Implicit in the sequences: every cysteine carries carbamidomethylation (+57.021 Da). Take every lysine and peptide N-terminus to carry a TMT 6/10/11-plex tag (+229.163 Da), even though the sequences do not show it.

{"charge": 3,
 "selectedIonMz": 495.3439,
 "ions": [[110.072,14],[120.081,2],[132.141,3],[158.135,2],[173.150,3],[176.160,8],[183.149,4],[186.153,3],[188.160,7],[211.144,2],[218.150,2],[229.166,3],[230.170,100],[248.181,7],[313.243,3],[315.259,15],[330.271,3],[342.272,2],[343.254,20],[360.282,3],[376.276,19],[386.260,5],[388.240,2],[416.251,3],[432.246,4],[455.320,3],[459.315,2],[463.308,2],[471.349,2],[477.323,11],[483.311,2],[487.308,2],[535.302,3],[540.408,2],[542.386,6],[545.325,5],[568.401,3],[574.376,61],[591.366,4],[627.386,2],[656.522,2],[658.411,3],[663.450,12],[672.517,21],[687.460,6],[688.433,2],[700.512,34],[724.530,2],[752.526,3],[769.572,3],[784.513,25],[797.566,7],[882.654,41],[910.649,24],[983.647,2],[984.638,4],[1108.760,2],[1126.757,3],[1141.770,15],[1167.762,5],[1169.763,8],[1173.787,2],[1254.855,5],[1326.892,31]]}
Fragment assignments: 376.276 y(1) | 477.323 y(2) | 574.376 y(3) | 687.460 y(4) | 784.513 y(5) | 1141.770 y(6) | 343.254 b(1) | 700.512 b(2) | 797.566 b(3) | 910.649 b(4) | 1108.760 b(6) | 459.315 y(2)-H2O | 315.259 a(1) | 672.517 a(2) | 769.572 a(3) | 882.654 a(4) | 183.149 PL-CO internal | 211.144 PL internal | 455.320 KP internal | 568.401 KPL internal | 230.170 whole tag
Peptide: IKPLPTK (confident)
Modified residues: only the fixed ones | Calculated monoisotopic mass: 1483.0106 Da | Precursor mass error: -0.5 ppm | Bonds covered: 6 of 6 | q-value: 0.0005 | Precursor neutral mass: 1483.010 Da | Order taken from the database: none

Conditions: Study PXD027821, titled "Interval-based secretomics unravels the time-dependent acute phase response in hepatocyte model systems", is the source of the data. The sample comes from Homo sapiens. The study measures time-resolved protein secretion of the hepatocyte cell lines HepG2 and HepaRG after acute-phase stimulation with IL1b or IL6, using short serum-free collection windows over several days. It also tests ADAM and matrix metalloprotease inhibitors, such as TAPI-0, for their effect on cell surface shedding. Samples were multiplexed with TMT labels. Sample details: material: secretome (cell culture supernatant). Proteolysis: trypsin. The instrument in this experiment was Q Exactive.